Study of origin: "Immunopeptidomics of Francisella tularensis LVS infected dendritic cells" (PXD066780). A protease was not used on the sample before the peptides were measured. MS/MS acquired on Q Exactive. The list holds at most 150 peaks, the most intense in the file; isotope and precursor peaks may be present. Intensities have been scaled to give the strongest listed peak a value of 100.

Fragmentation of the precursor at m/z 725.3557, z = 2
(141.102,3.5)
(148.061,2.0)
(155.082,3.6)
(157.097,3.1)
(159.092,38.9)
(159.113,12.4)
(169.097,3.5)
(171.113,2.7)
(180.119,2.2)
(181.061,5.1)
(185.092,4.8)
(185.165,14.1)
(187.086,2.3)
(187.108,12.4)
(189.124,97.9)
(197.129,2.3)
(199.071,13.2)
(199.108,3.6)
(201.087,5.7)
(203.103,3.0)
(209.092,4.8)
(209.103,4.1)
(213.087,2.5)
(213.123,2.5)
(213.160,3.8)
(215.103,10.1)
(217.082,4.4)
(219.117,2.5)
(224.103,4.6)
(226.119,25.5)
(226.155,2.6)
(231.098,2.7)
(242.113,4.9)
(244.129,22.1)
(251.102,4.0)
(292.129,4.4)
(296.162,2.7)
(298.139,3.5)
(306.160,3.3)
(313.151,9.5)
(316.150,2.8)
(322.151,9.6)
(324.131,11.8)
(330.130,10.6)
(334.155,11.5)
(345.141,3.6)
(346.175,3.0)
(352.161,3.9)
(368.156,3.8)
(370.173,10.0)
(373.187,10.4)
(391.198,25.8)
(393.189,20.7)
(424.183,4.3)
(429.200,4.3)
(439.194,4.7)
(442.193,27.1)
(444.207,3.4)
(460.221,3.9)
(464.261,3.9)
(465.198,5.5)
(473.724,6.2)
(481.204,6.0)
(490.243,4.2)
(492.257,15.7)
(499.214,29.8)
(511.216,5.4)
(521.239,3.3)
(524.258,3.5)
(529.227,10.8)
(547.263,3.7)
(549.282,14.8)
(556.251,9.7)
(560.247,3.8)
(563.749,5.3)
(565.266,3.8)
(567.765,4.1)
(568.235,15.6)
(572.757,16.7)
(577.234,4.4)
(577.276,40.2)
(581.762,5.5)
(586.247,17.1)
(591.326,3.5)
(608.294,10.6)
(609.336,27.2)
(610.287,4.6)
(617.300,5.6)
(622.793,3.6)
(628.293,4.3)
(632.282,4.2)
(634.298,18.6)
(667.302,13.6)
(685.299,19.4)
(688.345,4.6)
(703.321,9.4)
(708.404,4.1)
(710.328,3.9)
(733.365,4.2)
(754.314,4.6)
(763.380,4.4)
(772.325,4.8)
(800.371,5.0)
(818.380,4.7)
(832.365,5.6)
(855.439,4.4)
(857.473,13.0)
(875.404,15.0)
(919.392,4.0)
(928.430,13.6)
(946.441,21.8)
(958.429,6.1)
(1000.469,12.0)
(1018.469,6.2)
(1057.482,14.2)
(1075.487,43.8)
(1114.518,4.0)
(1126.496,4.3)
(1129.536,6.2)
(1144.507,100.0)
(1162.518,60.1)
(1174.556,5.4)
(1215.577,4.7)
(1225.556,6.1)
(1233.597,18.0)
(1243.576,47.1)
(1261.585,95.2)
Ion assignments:
| m/z | ion |
|---|---|
| 189.124 | y2 |
| 244.129 | b2 |
| 391.198 | b3 |
| 577.276 | b4 |
| 634.298 | b5 |
| 818.380 | b7 |
| 875.404 | b8 |
| 946.441 | b9 |
| 473.724 | b9²⁺ |
| 1075.487 | b10 |
| 1162.518 | b11 |
| 581.762 | b11²⁺ |
| 1261.585 | b12 |
| 171.113 | y2-H2O |
| 226.119 | b2-H2O |
| 373.187 | b3-H2O |
| 560.247 | b4-NH3 |
| 800.371 | b7-H2O |
| 429.200 | b8-H2O²⁺ |
| 928.430 | b9-H2O |
| 1057.482 | b10-H2O |
| 1144.507 | b11-H2O |
| 572.757 | b11-H2O²⁺ |
| 1243.576 | b12-H2O |
| 549.282 | a4 |
| 1233.597 | a12 |
| 155.082 | int. GP |
| 157.097 | int. PS-CO |
| 159.113 | int. SV-CO |
| 169.097 | int. SV-H2O |
| 185.092 | int. PS |
| 185.165 | int. VI-CO |
| 187.108 | int. SV |
| 199.071 | int. ES-H2O |
| 201.087 | int. AE |
| 213.160 | int. VI |
| 217.082 | int. ES |
| 224.103 | int. GPS-H2O |
| 242.113 | int. GPS |
| 298.139 | int. ESV-H2O |
| 306.160 | int. FW-CO |
| 313.151 | int. PSGA |
| 316.150 | int. ESV |
| 334.155 | int. FW |
| 345.141 | int. SGAE |
| 442.193 | int. PSGAE |
| 529.227 | int. PSGAES |
| 159.092 | imm. W |
Match: DKFWGPSGAESVIG [firm]
Precursor error: +2.2 ppm
Bonds covered: 10 of 13
From protein: Glypican-1 (Gpc1, Q9QZF2)
Taxon: Mus musculus
Neutral mass: 1448.697 Da
Residues whose order the peaks leave open: D1-K2, P6-S7, I13-G14